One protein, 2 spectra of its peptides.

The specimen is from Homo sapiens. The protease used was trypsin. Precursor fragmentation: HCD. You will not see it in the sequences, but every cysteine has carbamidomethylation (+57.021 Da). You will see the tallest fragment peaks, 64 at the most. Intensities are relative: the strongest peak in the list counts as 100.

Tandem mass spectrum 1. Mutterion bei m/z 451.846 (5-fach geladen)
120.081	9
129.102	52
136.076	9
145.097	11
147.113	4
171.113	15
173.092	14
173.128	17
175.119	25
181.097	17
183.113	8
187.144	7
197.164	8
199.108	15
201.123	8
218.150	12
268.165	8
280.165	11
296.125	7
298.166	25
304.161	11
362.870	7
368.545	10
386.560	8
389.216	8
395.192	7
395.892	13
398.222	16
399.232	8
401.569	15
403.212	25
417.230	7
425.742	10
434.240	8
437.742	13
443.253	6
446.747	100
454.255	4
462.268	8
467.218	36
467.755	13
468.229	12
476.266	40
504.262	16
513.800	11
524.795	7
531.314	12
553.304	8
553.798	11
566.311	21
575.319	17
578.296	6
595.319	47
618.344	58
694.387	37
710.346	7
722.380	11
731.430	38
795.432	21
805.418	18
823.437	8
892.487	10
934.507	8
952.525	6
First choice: KLERPPETPTVDPTVKYER
Chance of being right: 99%
Interpreted peaks:
- y1, 175.119
- y2, 304.161
- y3, 467.218
- y4, 595.319
- y4^2, 298.166
- y4^3, 199.108
- y5, 694.387
- y6, 795.432
- y6^2, 398.222
- y7, 892.487
- y7^2, 446.747
- y8^2, 504.262
- y9^2, 553.798
- y10^3, 403.212
- b7^2, 425.742
- b8^2, 476.266
- b9^2, 524.795
- b10^2, 575.319
- y4-NH3, 578.296
- y6-H2O^2, 389.216
- y7-H2O^2, 437.742
- b7-NH3^2, 417.230
- b8-NH3, 934.507
- b8-NH3^2, 467.755
- b10-H2O^2, 566.311
- b13-NH3^2, 722.380
- internal TV-CO, 173.128
- internal TV-H2O, 183.113
- internal TV, 201.123
- internal LER, 399.232
- imm(Y), 136.076

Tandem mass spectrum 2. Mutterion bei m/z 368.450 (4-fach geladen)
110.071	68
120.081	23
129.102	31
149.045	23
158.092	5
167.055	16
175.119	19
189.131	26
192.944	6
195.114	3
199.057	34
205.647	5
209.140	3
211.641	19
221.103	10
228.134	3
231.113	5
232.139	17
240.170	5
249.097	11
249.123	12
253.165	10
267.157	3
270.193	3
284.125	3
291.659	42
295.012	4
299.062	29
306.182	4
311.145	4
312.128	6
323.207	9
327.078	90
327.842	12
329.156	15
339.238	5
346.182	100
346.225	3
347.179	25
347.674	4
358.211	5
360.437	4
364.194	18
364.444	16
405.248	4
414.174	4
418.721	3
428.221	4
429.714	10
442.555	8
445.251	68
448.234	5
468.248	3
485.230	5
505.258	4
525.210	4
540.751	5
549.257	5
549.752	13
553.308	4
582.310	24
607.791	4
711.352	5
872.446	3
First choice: KKVQEFEHVNGR
Chance of being right: 99%
Interpreted peaks:
- y1, 175.119
- y2, 232.139
- y3, 346.182
- y4, 445.251
- y5, 582.310
- y5^2, 291.659
- y6, 711.352
- y7^2, 429.714
- y11^3, 448.234
- b2^2, 129.102
- y1-NH3, 158.092
- y3-NH3, 329.156
- y4-NH3, 428.221
- y8-H2O^2, 485.230
- y9-H2O^2, 549.257
- y9-NH3^2, 549.752
- b2-NH3, 240.170
- b3-NH3, 339.238
- b7-NH3, 872.446
- b8-NH3^2, 505.258
- precursor-NH3^4, 364.194
- internal VQ, 228.134
- internal FEH, 414.174
- imm(H), 110.071
- imm(F), 120.081
- precursor-NH3^4 M+1, 364.444

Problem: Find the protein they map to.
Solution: Chromodomain-helicase-DNA-binding protein 4 (CHD4, Q14839).